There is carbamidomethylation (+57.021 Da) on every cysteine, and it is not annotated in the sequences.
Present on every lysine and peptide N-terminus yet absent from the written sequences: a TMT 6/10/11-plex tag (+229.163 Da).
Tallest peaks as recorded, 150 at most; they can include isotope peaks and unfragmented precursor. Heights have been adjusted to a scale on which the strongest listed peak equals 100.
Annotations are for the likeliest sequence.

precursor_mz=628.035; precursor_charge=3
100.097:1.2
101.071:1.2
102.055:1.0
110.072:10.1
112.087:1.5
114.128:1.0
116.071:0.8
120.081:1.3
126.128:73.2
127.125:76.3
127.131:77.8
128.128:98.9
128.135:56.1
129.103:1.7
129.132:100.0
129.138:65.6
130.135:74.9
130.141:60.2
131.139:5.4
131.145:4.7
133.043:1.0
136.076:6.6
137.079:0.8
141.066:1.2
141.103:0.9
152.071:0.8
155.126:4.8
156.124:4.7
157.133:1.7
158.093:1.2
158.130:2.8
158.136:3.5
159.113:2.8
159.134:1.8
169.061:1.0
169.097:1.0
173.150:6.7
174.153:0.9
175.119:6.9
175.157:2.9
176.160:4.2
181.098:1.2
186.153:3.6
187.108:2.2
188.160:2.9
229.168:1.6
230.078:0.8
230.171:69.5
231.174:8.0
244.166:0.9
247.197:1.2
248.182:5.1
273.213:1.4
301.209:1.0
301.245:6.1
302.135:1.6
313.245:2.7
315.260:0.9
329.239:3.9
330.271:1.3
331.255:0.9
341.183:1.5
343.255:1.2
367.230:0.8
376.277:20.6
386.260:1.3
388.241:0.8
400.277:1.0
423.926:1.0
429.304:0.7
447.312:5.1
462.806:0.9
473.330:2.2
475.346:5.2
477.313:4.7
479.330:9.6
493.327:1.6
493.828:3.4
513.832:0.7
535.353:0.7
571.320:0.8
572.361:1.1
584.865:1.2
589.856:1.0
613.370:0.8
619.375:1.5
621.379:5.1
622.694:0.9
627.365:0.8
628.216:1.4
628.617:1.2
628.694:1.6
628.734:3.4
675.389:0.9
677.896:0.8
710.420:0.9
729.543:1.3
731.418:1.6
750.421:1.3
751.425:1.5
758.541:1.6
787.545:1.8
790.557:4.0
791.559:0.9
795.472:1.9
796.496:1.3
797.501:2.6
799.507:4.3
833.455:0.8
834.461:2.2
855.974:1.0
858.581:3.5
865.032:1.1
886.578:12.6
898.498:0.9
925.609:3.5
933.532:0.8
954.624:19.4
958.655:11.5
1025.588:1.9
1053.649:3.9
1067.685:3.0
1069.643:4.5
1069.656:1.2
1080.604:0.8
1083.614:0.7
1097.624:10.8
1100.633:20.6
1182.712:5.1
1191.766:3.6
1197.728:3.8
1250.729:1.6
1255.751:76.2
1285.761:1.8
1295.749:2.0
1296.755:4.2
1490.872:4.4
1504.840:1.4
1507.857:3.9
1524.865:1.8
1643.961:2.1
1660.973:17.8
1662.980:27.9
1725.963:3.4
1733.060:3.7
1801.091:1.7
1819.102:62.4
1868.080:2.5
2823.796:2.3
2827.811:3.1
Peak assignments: 376.277 is y1 +K | 447.312 is y2 +A | 621.379 is y4 +SS | 750.421 is y5 +E | 329.239 is b1 +V | 400.277 is b2 +A | 886.578 is b4 +KE | 493.327 is b5 2+ +V | 429.304 is y2-H2O | 833.455 is y6-CH4SO | 1197.728 is b7-CH4SO | 301.245 is a1 | 729.543 is a3 | 858.581 is a4 | 102.055 is imm E | 230.171 is tag ion | 126.128 is reporter | 127.125 is reporter | 127.131 is reporter | 128.128 is reporter | 128.135 is reporter | 129.132 is reporter | 129.138 is reporter | 130.135 is reporter | 130.141 is reporter | 131.139 is reporter | 131.145 is reporter | 231.174 is tag ion iso1
Peptide: VAKEVM[+15.9949]ESSAK [90%]
Modifications: oxidation on M6
Formula: C73[13C]12H147N16[15N]3O25S
Explained intensity: 63%
Source protein: FERM domain-containing protein 5 (FRMD5, Q7Z6J6)
Species: Homo sapiens
Stretches of unproven order: K3-E4

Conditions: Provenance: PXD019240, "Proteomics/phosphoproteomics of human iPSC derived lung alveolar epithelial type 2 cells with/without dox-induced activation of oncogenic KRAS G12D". The biological source of the sample is Homo sapiens. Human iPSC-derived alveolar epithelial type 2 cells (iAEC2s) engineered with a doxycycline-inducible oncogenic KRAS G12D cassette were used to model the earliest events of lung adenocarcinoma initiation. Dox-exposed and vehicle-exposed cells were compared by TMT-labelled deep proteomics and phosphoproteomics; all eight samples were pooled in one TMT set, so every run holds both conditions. Conditions of this sample: strain: iPSC line with NKX2-1 GFP and SFTPC tdTomato reporters; material: iPSC-derived alveolar epithelial type 2 cells; genotype: doxycycline-inducible KRAS G12D in AAVS1; extract: whole proteome; tmt mix: doxycycline vs vehicle. Proteolysis was carried out with trypsin. Spectra from Q Exactive HF-X. Fragment m/z values are singly charged equivalents where a charge could be assigned, and as recorded otherwise.